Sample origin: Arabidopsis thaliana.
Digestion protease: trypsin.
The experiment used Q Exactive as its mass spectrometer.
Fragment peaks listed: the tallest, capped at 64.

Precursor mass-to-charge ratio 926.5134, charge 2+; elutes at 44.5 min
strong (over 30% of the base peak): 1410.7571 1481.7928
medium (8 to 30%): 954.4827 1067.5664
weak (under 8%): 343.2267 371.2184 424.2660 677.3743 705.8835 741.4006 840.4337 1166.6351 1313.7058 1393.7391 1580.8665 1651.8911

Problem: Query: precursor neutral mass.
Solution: 1851.012 Da, where the mass equals 2 times (m/z − 1.00728).

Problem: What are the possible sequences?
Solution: TVAVAPFVLNYNGALFR
Probability correct: 0.99
Other possibilities: none

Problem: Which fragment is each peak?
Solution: 1410.76 y12 | 1481.79 y13 | 1067.57 y9 | 954.48 y8 | 1166.64 y10 | 1313.71 y11 | 1651.89 y15 | 1580.87 y14 | 705.88 y12^2 | 1393.74 y12-17 | 840.43 y7 | 677.37 y6 | 741.40 y13^2

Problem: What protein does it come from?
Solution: Protein LPA3 (LPA3, Q8H0W0), residues 265 to 281; number of other genes with the same peptide: 1.

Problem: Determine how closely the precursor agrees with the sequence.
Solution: Computed m/z 926.5094, giving +4.3 ppm error.